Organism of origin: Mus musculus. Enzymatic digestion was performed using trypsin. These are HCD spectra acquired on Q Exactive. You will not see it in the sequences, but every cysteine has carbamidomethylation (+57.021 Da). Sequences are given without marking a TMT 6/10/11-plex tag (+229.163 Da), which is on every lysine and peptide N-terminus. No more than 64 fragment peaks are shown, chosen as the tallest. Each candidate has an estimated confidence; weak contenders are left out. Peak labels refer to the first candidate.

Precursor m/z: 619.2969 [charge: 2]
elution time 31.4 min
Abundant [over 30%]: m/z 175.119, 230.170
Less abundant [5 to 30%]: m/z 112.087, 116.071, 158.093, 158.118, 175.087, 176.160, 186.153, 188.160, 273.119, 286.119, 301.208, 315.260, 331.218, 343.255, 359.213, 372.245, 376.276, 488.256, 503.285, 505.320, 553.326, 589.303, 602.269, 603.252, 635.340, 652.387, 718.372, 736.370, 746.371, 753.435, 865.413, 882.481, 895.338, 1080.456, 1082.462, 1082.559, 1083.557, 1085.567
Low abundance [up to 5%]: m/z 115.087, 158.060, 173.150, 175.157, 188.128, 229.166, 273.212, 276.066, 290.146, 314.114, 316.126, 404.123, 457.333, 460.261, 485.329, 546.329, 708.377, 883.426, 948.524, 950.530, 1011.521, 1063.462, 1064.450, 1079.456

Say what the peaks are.
175.12 is y1, 290.15 is y2, 895.34 is y6, 343.26 is b1, 503.29 is b2, 746.37 is b4, 158.09 is y1-NH3, 273.12 is y2-NH3, 602.27 is y4-H2O, 603.25 is y4-NH3, 315.26 is a1, 718.37 is a4, 404.12 is internal-CDQ, 112.09 is imm. R-NH3, 230.17 is cleaved tag

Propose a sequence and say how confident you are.
ICDQW[Oxidation]DR
Conf.: strong, 90%

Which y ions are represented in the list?
y1, y2 and y6.